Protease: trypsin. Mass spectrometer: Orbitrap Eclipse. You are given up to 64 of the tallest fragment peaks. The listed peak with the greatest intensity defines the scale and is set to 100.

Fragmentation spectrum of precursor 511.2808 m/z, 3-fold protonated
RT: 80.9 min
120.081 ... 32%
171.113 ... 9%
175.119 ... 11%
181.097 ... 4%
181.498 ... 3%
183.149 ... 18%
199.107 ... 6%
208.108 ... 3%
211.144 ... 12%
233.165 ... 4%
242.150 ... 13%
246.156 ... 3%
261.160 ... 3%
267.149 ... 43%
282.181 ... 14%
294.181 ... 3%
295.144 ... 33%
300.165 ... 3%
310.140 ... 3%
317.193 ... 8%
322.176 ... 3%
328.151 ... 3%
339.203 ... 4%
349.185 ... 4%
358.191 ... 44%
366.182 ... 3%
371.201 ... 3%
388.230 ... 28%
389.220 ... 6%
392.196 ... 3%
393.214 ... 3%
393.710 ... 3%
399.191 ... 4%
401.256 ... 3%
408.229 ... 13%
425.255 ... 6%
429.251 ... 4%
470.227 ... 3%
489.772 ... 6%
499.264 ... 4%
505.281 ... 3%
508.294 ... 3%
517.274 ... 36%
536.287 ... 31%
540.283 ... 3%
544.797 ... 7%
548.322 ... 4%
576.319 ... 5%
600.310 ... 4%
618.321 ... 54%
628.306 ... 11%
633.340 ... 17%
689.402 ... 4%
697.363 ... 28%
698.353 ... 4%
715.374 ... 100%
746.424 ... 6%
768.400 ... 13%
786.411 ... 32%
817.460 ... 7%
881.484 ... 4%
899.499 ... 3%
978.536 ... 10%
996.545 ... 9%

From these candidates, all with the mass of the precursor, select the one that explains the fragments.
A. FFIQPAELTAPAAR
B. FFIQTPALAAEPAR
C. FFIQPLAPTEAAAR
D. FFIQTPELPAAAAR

C, sequence FFIQPLAPTEAAAR.

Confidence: confident, 99%
Fragment assignments:
y_7 715.374
y_6 618.321
y_7++ 358.191
a_2 267.149
y_5 517.274
b_2 295.144
Imm-F 120.081
y_8 786.411
b_4 536.287
y_7-H2O 697.363
y_4 388.230
PL-CO internal 183.149
b_5 633.340
PLA internal 282.181
IQ internal 242.150
y_8-H2O 768.400
b_3 408.229
PL internal 211.144
y_1 175.119
y_10-H2O 978.536
y_10 996.545
PT-CO internal 171.113
y_3 317.193
b_7 817.460
y_10-H2O++ 489.772
b_6 746.424
FIQ internal 389.220
PT internal 199.107
y_7-H2O++ 349.185
FI-CO internal 233.165
y_9-H2O 881.484
y_6-H2O 600.310
y_7-NH3 698.353
IQP internal 339.203
y_5-H2O 499.264
PT-H2O internal 181.097
y_9 899.499
p-H2O+++ 505.281
y_2 246.156
PTE internal 328.151
PTEAA internal 470.227
PTE-H2O internal 310.140
y_8++ 393.710
y_3-NH3 300.165
a_4 508.294
FI internal 261.160
y_4-NH3 371.201